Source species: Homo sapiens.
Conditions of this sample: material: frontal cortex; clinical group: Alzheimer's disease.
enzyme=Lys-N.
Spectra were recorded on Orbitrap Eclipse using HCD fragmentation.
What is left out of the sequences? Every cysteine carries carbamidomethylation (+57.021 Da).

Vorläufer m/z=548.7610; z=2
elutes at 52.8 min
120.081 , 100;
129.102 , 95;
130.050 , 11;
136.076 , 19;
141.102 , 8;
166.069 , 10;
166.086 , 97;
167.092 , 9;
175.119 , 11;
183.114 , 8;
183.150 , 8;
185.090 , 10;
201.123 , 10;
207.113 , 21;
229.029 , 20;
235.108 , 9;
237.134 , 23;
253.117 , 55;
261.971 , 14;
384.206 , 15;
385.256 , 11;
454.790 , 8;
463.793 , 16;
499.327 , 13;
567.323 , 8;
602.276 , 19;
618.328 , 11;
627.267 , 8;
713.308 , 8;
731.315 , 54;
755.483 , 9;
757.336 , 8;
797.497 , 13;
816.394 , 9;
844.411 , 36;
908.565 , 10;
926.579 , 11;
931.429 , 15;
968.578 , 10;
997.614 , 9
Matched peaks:
166.086: y1
253.117: y2
602.276: b6
731.315: b7
844.411: b8
931.429: b9
235.108: y2-H2O
183.114: b2-NH3
713.308: b7-H2O
201.123: internal LS
120.081: Imm-F
Interpretation: KATADDELSF
Confidence: 0.80
Alternative assignments: KDKDDELSF, probability 0.05
Measured neutral mass: 1095.507 Da